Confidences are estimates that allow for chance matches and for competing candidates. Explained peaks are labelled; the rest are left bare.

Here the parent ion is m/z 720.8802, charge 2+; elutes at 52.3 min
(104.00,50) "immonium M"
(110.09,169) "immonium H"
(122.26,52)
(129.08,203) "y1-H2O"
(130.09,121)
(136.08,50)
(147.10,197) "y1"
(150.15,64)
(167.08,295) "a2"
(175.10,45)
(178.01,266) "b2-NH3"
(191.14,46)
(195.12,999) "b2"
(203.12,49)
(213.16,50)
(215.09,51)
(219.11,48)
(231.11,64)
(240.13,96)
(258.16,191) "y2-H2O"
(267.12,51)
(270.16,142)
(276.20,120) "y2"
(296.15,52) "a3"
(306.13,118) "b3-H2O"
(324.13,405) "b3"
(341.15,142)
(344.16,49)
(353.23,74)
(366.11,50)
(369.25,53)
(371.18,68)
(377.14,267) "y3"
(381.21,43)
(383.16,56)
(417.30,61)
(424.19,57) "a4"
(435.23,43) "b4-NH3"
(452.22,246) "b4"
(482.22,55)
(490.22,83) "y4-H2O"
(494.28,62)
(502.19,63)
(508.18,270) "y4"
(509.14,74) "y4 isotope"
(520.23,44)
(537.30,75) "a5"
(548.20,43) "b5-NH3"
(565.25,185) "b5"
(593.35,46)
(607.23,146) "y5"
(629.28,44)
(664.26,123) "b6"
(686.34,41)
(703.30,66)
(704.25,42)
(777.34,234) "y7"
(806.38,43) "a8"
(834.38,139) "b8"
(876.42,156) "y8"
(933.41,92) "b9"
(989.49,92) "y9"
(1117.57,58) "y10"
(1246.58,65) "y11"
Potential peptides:
* GHEQLVGLVMTEK - confident, 99%
Mods: none; Elemental formula: C62H105N17O20S; Calculated monoisotopic mass: 1439.7442 Da; Precursor error: +1.1 ppm; Intensity explained: 74%; Bond coverage: 10 of 12; Observed mass: 1439.746 Da

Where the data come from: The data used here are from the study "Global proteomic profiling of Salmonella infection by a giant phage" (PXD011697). The sample comes from Salmonella phage SPN3US. Recorded for this sample: material: cells; medium: M9CA medium with glucose. Proteins were subjected to digestion with trypsin. Mass spectrometer: Orbitrap Fusion Lumos. Expect fragment mass errors of up to 0.5 m/z.